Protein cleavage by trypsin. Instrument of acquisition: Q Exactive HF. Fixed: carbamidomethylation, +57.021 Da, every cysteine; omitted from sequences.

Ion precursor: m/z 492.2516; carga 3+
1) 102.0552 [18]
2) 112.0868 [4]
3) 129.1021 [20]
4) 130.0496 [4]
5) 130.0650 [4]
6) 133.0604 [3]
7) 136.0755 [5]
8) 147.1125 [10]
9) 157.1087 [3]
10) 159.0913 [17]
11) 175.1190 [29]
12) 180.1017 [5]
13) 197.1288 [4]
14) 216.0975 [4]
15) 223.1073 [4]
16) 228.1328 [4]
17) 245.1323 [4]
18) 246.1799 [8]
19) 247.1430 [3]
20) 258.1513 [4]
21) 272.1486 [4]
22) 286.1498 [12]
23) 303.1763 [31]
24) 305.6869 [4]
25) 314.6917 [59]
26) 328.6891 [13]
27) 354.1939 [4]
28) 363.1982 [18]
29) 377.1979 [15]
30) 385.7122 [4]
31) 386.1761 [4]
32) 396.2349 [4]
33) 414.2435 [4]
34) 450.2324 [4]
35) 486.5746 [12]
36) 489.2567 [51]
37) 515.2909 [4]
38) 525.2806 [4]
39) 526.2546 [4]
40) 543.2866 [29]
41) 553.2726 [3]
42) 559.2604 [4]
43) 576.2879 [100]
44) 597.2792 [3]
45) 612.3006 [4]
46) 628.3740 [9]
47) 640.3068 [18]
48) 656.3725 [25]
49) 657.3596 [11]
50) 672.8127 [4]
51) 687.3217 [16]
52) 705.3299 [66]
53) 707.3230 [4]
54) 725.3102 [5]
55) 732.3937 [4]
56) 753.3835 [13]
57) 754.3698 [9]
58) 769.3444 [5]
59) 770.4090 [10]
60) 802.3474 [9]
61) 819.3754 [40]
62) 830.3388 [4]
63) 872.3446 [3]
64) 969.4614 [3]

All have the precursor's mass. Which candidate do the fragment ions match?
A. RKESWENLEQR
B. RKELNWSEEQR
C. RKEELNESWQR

It's C: RKEELNESWQR. b and y ions matched to peaks: 3 for A, 3 for B and 15 for C.

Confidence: 99%
What each peak is: {"175.1190": "y1", "303.1763": "y2", "489.2567": "y3", "245.1323": "y3++", "576.2879": "y4", "705.3299": "y5", "819.3754": "y6", "414.2435": "b3", "543.2866": "b4", "272.1486": "b4++", "656.3725": "b5", "328.6891": "b5++", "770.4090": "b6", "385.7122": "b6++", "450.2324": "b7++", "157.1087": "y1-H2O", "286.1498": "y2-NH3", "559.2604": "y4-NH3", "687.3217": "y5-H2O", "802.3474": "y6-NH3", "396.2349": "b3-H2O", "525.2806": "b4-H2O", "753.3835": "b6-NH3", "377.1979": "b6-NH3++", "969.4614": "b8-NH3", "515.2909": "a4", "628.3740": "a5", "486.5746": "prec-NH3+++", "228.1328": "int LN", "102.0552": "immonium E", "112.0868": "immonium R-NH3", "159.0913": "immonium W"}